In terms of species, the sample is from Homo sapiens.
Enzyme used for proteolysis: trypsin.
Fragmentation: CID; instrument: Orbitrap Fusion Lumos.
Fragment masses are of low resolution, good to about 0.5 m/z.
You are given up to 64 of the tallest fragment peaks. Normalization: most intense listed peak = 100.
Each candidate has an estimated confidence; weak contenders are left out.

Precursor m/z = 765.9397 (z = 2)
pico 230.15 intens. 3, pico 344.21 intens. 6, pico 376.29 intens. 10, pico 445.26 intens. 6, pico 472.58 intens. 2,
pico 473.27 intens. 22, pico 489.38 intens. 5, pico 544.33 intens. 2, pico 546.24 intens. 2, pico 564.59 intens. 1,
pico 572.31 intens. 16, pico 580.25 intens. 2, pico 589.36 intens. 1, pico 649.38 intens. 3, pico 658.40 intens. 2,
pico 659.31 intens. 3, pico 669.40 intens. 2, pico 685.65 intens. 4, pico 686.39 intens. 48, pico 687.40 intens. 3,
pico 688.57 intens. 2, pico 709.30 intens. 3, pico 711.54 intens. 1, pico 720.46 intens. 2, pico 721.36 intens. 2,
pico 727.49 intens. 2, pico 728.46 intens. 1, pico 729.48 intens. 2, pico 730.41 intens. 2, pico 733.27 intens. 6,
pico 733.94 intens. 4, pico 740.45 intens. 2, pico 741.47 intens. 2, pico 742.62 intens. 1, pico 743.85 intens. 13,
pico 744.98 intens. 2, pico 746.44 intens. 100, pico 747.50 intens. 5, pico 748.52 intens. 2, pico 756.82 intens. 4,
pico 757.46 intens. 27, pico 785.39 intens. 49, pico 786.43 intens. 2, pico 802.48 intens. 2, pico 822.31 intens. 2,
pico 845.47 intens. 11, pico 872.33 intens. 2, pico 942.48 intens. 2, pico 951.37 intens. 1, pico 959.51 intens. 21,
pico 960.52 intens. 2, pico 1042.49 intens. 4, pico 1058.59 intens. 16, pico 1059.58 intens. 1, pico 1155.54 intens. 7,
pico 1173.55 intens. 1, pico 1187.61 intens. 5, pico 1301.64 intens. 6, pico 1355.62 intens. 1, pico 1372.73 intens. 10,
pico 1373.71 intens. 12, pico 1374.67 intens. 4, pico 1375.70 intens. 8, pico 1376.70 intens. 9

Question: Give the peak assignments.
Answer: [(344.21, "b1"), (376.29, "y1"), (445.26, "a2"), (473.27, "b2"), (489.38, "y2"), (544.33, "a3"), (572.31, "b3"), (649.38, "y3"), (658.40, "a4"), (686.39, "b4"), (687.40, "b4 iso1"), (729.48, "y4-NH3"), (746.44, "y4"), (747.50, "y4 iso1"), (785.39, "b5"), (786.43, "b5 iso1"), (845.47, "y5"), (959.51, "y6"), (960.52, "y6 iso1"), (1042.49, "b7"), (1058.59, "y7"), (1059.58, "y7 iso1"), (1155.54, "b8"), (1187.61, "y8")]

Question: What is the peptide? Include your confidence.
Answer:
  [TMT6plex]-NEVNVPC[Carbamidomethyl]LK[TMT6plex], 0.99

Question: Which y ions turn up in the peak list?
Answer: y1, y2, y3, y4, y5, y6, y7 and y8.

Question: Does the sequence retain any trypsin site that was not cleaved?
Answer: Missed cleavages: none.

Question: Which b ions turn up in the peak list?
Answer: b1, b2, b3, b4, b5, b7 and b8.